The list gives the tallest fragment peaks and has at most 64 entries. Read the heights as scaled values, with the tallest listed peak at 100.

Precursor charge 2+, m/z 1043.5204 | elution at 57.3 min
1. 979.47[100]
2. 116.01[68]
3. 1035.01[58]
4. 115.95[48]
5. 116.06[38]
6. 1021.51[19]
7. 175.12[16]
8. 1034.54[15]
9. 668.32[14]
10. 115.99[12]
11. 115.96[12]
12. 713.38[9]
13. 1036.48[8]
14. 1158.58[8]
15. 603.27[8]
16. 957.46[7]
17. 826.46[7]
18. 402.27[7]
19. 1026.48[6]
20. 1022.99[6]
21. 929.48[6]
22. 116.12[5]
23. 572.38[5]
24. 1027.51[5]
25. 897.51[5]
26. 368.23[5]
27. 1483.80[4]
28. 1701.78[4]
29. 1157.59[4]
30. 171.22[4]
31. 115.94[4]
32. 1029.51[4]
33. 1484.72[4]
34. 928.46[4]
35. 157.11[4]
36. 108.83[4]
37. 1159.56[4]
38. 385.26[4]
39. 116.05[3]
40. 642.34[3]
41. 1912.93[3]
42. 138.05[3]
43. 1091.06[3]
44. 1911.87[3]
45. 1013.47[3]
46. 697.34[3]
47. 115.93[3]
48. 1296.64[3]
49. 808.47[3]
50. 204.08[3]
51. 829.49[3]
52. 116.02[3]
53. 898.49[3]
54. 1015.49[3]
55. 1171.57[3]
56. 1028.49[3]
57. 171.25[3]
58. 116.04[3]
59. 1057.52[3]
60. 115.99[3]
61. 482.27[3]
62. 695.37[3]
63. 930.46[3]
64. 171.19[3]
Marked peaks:
mz,ion
175.12,y(1)
385.26,y(3)
928.46,y(9)
1029.51,y(10)
1157.59,y(12)
603.27,b(5)
929.48,b(8)
1057.52,b(10)
1158.58,b(11)
1701.78,b(17)
157.11,y(1)-H2O
368.23,y(3)-NH3
482.27,y(4)-NH3
1912.93,y(19)-NH3
1034.54,prec-H2O^2
1035.01,prec-NH3^2
Call: RETSEVNIGATPMGGSNPIR
Estimated confidence: 90%
Alternative assignments: none in contention
Monoisotopic mass: 2085.0273 Da; Error: -0.5 ppm; Cleavages seen: 6 of 19; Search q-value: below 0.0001; Species: Bacteroides intestinalis; Stretches of unproven order: R1-E5, V6-I8, G9-A10, P12-N17, P18-I19

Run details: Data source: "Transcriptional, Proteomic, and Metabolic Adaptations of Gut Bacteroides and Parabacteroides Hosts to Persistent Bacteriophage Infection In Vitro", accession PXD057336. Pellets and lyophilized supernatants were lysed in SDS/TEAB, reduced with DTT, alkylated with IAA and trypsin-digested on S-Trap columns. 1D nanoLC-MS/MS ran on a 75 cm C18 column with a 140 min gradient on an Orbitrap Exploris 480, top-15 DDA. Protease for the digest: trypsin. The measurements used Orbitrap Exploris 480 as the mass spectrometer and HCD for fragmentation.